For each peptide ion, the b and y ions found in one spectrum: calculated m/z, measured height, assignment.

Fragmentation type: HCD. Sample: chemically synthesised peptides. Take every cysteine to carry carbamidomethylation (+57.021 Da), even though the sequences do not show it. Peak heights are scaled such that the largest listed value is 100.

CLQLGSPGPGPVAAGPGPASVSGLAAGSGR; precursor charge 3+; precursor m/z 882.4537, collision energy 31
(775.406,100%) y(9)
(642.339,85%) y(15)++
(961.506,58%) y(11)
(402.181,58%) b(3)
(1129.596,52%) y(13)
(994.021,52%) y(24)++
(670.849,49%) y(16)++
(1283.670,44%) y(15)
(1340.692,42%) y(16)
(515.265,42%) b(4)
(518.268,39%) y(6)
(688.374,37%) y(8)
(274.122,37%) b(2)
(659.318,36%) b(6)
(874.474,34%) y(10)
(175.119,32%) y(1)
(565.302,28%) y(13)++
(376.194,27%) y(4)
(447.231,24%) y(5)
(631.352,23%) y(7)
(1186.617,23%) y(14)
(1186.620,23%) y(28)++
(791.421,16%) y(19)++
(813.392,16%) b(8)
(741.887,16%) y(18)++
(481.257,16%) y(11)++
(1032.543,16%) y(12)
(232.140,15%) y(2)
(1411.729,15%) y(17)
(967.467,15%) b(10)
(1482.766,14%) y(18)
(1305.662,12%) b(14)
(945.495,11%) y(23)++
(572.286,11%) b(5)
(916.984,9%) y(22)++
(593.812,9%) y(14)++
(1362.683,9%) b(15)
(319.172,8%) y(3)
(706.368,7%) y(17)++
(1064.519,5%) b(11)
(1234.625,5%) b(13)
(1037.537,5%) y(25)++
(839.947,4%) y(20)++
(1066.048,4%) y(26)++
(1163.588,4%) b(12)
(388.206,3%) y(9)++
(1516.758,3%) b(17)
(1678.887,2%) y(20)
(756.371,2%) b(7)
(160.090,2%) y(3)++
(1735.909,2%) y(21)

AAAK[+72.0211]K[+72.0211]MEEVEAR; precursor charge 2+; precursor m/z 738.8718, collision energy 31
(175.119,100%) y(1)
(1063.509,82%) y(8)
(863.393,49%) y(7)
(246.156,29%) y(2)
(732.352,27%) y(6)
(143.081,27%) b(2)
(603.310,24%) y(5)
(632.316,22%) y(9)++
(214.119,18%) b(3)
(375.199,17%) y(3)
(532.258,15%) y(8)++
(414.235,14%) b(4)
(1263.625,10%) y(9)
(474.267,7%) y(4)
(614.351,7%) b(5)
(1003.477,4%) b(8)
(745.391,3%) b(6)
(1334.662,2%) y(10)
(432.200,2%) y(7)++
(551.776,1%) b(9)++

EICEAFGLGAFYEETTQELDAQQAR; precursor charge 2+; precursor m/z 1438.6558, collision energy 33
(573.310,100%) y(5)
(688.337,37%) y(6)
(1518.703,37%) y(13)
(1681.766,36%) y(14)
(175.119,34%) y(1)
(1159.570,33%) y(10)
(1260.618,29%) y(11)
(1828.835,28%) y(15)
(930.464,28%) y(8)
(801.421,27%) y(7)
(1389.661,26%) y(12)
(1956.893,24%) y(17)
(403.165,21%) b(3)
(374.215,19%) y(3)
(246.156,18%) y(2)
(1058.522,16%) y(9)
(807.334,14%) b(7)
(532.207,13%) b(4)
(603.244,11%) b(5)

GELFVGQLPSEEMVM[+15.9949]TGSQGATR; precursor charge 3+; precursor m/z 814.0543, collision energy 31
(175.119,100%) y(1)
(300.155,95%) b(3)
(676.337,77%) y(7)
(187.071,65%) b(2)
(777.385,54%) y(8)
(924.420,52%) y(9)
(276.167,35%) y(2)
(619.316,34%) y(6)
(404.225,34%) y(4)
(844.456,25%) b(8)
(603.314,24%) b(6)
(532.284,20%) y(5)
(1023.489,18%) y(10)
(1596.699,18%) y(15)
(546.292,14%) b(5)
(447.224,14%) b(4)
(941.509,13%) b(9)
(642.290,12%) y(12)++
(462.714,12%) y(9)++
(1071.004,8%) y(20)++
(798.853,7%) y(15)++
(1028.541,7%) b(10)
(512.248,6%) y(10)++
(347.204,5%) y(3)
(1154.529,3%) y(11)
(1286.626,2%) b(12)